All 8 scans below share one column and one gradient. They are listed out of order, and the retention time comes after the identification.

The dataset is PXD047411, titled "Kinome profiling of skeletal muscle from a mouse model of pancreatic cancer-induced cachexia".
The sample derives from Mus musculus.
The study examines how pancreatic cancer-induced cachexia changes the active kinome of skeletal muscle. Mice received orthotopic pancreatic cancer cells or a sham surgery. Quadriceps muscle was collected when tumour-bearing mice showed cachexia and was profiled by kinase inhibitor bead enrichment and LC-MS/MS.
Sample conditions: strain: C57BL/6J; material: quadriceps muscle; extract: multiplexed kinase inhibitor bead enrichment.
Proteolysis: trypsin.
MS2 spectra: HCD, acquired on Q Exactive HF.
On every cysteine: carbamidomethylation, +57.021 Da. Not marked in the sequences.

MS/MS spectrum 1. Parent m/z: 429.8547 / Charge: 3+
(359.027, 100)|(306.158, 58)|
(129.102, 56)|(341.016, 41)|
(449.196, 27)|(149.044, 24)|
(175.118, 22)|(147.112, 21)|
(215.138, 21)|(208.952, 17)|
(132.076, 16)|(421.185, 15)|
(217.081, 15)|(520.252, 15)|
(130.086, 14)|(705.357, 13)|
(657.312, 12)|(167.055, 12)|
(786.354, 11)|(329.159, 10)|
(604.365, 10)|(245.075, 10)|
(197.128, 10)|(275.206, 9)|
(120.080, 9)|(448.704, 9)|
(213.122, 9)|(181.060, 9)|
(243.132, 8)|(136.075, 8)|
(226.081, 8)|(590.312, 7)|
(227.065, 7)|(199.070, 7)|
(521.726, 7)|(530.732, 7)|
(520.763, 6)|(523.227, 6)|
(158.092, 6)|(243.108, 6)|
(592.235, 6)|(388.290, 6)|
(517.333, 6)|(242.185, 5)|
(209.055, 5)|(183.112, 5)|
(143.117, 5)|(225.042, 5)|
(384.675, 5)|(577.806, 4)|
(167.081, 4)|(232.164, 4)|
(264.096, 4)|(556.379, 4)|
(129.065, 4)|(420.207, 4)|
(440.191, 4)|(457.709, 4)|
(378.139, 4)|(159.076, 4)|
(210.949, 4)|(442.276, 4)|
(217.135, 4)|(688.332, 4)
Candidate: NQMQEHVDMR (prob. 99%)
Marked peaks: 158.092 y1-17; 175.118 y1; 226.081 b2-17; 243.108 b2; 306.158 y2; 329.159 y5^2; 384.675 y6-18^2; 421.185 y3; 448.704 y7-18^2; 449.196 y7-17^2; 457.709 y7^2; 520.252 y4; 523.227 y8^2; 657.312 y5; 786.354 y6
RT (min): 20.9

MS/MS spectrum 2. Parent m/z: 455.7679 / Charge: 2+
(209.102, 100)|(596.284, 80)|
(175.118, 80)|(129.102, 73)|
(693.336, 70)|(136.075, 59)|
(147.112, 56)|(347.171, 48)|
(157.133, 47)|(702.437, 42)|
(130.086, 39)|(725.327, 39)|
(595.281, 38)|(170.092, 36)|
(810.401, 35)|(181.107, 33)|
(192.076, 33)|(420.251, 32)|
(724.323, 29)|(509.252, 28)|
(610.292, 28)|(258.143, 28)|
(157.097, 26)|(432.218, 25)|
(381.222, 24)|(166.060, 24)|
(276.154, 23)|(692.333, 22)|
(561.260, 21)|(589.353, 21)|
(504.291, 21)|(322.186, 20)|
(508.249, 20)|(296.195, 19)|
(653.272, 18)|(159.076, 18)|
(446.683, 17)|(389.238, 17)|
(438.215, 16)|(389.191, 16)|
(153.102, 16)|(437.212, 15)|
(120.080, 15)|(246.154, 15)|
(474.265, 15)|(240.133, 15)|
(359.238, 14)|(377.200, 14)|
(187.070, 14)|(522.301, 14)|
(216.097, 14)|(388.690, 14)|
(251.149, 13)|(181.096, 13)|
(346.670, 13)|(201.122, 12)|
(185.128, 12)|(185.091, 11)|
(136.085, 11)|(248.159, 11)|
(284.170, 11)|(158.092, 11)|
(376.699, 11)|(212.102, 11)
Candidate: AHLTVIEK (prob. 99%)
Marked peaks: 129.102 y1-18; 130.086 y1-17; 147.112 y1; 181.107 a2; 209.102 b2; 258.143 y2-18; 276.154 y2; 322.186 b3; 389.238 y3; 420.251 y7^2; 504.291 b5-18; 522.301 b5; 589.353 y5; 702.437 y6
RT (min): 23.3

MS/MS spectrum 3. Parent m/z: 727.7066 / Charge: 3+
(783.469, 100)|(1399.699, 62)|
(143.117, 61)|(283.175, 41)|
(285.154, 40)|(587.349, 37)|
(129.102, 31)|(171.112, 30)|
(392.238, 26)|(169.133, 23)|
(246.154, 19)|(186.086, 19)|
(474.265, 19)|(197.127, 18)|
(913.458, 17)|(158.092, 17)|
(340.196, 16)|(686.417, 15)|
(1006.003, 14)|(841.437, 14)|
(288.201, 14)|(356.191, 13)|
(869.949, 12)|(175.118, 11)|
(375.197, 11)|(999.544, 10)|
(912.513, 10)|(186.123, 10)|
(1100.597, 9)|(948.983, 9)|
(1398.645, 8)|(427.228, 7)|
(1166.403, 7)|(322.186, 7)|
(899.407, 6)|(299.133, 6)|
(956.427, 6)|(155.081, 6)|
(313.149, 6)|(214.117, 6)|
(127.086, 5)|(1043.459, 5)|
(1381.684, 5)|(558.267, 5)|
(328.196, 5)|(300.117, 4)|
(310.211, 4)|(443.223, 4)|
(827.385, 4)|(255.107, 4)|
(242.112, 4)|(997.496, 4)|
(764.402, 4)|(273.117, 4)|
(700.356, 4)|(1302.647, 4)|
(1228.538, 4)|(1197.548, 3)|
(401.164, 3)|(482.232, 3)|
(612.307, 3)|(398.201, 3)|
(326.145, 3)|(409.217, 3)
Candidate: AVNASGPGKPSDTSEPVLVEAR (prob. 99%)
Marked peaks: 127.086 internal GP-28; 143.117 a2; 155.081 internal GP; 158.092 y1-17; 169.133 internal PV-28; 171.112 b2; 175.118 y1; 186.086 internal NA; 186.123 internal GK; 197.127 internal PV; 214.117 internal VN; 242.112 internal SGP; 246.154 y2; 255.107 internal NAS-18; 273.117 internal NAS; 283.175 internal PGK; 285.154 b3; 299.133 internal SGPG; 300.117 internal PSD; 310.211 internal PVL; 313.149 internal ASGP; 328.196 a4; 340.196 internal GPGK; 356.191 b4; 375.197 y3; 392.238 y7^2; 401.164 internal PSDT; 443.223 b5; 474.265 y4; 482.232 b6-18; 587.349 y5; 686.417 y6; 700.356 y13^2; 764.402 y14^2; 783.469 y7; 841.437 y16^2; 869.949 y17^2; 912.513 y8; 913.458 y18^2; 948.983 y19^2; 997.496 y20-17^2; 999.544 y9; 1006.003 y20^2; 1100.597 y10; 1302.647 y12; 1381.684 y13-18; 1398.645 b15; 1399.699 y13
RT (min): 46.5

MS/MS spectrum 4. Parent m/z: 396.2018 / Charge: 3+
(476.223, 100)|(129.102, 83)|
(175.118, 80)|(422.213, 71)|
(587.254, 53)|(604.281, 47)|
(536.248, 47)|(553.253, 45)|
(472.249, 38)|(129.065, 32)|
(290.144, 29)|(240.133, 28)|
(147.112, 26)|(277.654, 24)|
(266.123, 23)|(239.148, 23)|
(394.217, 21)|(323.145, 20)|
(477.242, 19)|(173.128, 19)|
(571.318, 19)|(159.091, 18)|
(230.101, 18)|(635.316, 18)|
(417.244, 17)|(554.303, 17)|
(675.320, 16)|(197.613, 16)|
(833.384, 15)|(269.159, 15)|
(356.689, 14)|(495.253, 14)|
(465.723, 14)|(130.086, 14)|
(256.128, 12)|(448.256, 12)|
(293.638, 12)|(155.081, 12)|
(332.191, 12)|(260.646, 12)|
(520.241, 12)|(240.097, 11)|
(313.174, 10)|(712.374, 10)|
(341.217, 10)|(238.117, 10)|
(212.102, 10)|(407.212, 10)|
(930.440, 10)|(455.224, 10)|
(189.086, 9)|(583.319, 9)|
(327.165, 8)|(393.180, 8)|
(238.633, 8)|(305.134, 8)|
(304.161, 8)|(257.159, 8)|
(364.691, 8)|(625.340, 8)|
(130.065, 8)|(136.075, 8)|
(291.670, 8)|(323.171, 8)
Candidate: QKPGTAQWDR (prob. 99%)
Marked peaks: 159.091 imm. W; 175.118 y1; 230.101 y3-17^2; 238.117 internal PGT-18; 239.148 b2-18; 240.133 b2-17; 256.128 internal PGT; 257.159 b2; 290.144 y2; 293.638 y4-18^2; 327.165 internal PGTA; 455.224 internal PGTAQ; 465.723 y8^2; 476.223 y3; 495.253 b5-17; 583.319 b6; 587.254 y4-17; 604.281 y4; 675.320 y5; 833.384 y7; 930.440 y8
RT (min): 14.5

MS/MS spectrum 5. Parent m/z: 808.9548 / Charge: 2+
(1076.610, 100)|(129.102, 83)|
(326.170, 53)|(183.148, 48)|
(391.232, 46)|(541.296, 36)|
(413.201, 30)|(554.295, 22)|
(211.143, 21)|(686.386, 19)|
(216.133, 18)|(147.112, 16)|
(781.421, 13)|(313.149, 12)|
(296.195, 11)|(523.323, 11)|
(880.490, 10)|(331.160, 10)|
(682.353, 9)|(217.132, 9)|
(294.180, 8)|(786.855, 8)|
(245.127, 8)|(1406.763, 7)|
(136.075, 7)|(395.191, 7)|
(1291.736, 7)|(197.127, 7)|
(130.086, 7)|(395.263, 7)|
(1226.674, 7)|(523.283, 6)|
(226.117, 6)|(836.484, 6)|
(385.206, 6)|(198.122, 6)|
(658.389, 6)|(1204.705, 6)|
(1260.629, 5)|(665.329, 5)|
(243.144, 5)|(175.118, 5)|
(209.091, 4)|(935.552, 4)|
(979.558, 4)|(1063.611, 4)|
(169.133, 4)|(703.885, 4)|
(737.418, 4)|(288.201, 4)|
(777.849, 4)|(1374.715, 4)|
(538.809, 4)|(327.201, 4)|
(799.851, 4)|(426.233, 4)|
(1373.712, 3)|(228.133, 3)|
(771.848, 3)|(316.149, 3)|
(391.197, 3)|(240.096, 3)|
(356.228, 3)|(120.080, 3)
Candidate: PLDSKPVVVQYPFK (prob. 99%)
Marked peaks: 120.080 imm. F; 129.102 y1-18; 130.086 y1-17; 136.075 imm. Y; 147.112 y1; 169.133 internal PV-28; 183.148 a2; 197.127 internal PV; 198.122 internal SK-18; 211.143 b2; 216.133 internal SK; 217.132 internal PF-28; 228.133 internal VQ; 245.127 internal PF; 294.180 y2; 296.195 internal PVV; 313.149 internal DSK-18; 316.149 internal LDS; 326.170 b3; 327.201 internal VVQ; 331.160 internal DSK; 385.206 a4; 391.197 internal VQY; 391.232 y3; 395.191 b4-18; 395.263 internal PVVV; 413.201 b4; 523.283 b5-18; 523.323 internal PVVVQ; 538.809 y9^2; 541.296 b5; 554.295 y4; 665.329 y5-17; 682.353 y5; 686.386 internal PVVVQY; 703.885 y12^2; 737.418 b7; 781.421 y6; 836.484 b8; 880.490 y7; 935.552 b9; 979.558 y8; 1063.611 b10; 1076.610 y9; 1204.705 y10; 1226.674 b11; 1291.736 y11; 1406.763 y12
RT (min): 73.0

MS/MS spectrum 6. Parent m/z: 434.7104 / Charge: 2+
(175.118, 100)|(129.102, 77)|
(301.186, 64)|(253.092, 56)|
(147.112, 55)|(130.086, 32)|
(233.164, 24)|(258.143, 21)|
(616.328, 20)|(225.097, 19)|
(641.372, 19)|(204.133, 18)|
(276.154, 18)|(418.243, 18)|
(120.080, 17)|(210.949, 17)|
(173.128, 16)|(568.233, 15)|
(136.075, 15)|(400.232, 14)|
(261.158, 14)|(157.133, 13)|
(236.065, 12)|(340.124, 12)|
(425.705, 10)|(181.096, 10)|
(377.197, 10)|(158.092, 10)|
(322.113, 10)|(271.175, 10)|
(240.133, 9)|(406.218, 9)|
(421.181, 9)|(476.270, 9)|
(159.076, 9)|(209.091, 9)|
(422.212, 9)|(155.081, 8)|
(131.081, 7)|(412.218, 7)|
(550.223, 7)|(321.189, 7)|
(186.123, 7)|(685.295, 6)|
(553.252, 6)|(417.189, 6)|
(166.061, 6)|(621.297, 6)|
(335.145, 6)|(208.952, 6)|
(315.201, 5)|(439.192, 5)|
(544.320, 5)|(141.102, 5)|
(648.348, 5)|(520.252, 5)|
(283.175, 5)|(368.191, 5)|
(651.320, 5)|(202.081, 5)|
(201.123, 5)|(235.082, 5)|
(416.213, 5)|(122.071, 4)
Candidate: DHSVEPGK (prob. 99%)
Marked peaks: 129.102 y1-18; 130.086 y1-17; 147.112 y1; 186.123 y2-18; 204.133 y2; 225.097 a2; 235.082 b2-18; 253.092 b2; 283.175 y3-18; 301.186 y3; 322.113 b3-18; 340.124 b3; 368.191 y7-18^2; 377.197 y7^2; 412.218 y4-18; 421.181 b4-18; 425.705 parent-18^2; 439.192 b4; 550.223 b5-18; 568.233 b5; 616.328 y6
RT (min): 12.8

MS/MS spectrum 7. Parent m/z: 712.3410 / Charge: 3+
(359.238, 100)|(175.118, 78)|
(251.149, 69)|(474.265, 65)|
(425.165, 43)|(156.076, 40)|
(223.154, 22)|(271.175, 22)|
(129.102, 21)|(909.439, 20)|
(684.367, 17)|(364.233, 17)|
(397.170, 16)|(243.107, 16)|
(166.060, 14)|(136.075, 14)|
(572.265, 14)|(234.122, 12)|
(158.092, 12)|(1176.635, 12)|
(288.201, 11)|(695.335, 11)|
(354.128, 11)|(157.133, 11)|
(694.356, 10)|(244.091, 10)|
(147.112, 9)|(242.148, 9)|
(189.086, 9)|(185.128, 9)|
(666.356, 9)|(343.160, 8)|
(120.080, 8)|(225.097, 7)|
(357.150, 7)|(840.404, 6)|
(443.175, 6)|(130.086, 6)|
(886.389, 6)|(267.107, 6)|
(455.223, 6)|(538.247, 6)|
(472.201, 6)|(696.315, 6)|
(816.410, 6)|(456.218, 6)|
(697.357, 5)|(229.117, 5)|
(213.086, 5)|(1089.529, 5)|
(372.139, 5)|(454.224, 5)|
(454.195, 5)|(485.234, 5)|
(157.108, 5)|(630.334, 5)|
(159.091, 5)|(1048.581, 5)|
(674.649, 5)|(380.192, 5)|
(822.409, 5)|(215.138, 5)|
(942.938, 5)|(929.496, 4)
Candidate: LHLHEWICHPDLQVNSH (prob. 99%)
Marked peaks: 156.076 y1; 159.091 imm. W; 223.154 a2; 225.097 y2-18; 243.107 y2; 251.149 b2; 357.150 y3; 364.233 b3; 380.192 internal LHE; 454.224 internal PDLQ; 455.223 y8^2; 456.218 y4; 630.334 b5; 674.649 y16^3; 697.357 y6; 816.410 b6; 840.404 b13^2; 886.389 y14^2; 909.439 y8; 929.496 b7; 942.938 y15^2; 1089.529 b8
RT (min): 59.6

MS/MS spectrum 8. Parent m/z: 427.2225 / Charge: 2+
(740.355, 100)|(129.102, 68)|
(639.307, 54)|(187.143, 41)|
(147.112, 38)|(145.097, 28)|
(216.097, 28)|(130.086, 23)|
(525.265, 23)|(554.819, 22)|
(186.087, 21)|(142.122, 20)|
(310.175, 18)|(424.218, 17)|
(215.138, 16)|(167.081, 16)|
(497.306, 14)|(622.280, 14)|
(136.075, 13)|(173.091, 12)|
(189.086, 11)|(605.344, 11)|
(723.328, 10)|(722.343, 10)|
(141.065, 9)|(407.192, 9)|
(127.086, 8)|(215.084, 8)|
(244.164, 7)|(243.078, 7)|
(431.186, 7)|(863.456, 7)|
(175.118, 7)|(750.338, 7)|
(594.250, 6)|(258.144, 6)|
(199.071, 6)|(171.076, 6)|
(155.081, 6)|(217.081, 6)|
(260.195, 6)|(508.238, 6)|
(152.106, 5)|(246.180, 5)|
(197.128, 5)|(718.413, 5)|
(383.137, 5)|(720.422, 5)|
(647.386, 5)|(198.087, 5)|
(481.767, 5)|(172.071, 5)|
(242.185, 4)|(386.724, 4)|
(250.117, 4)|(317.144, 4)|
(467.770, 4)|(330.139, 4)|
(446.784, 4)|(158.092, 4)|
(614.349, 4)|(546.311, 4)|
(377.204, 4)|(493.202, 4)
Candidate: ITNTNYK (prob. 99%)
Marked peaks: 129.102 y1-18; 130.086 y1-17; 136.075 imm. Y; 147.112 y1; 187.143 a2; 197.128 b2-18; 198.087 internal TN-18; 215.138 b2; 216.097 internal TN; 310.175 y2; 317.144 internal TNT; 330.139 internal NTN; 407.192 y3-17; 424.218 y3; 431.186 internal TNTN; 493.202 internal NTNY; 508.238 y4-17; 525.265 y4; 622.280 y5-17; 639.307 y5; 722.343 y6-18; 723.328 y6-17; 740.355 y6
RT (min): 9.3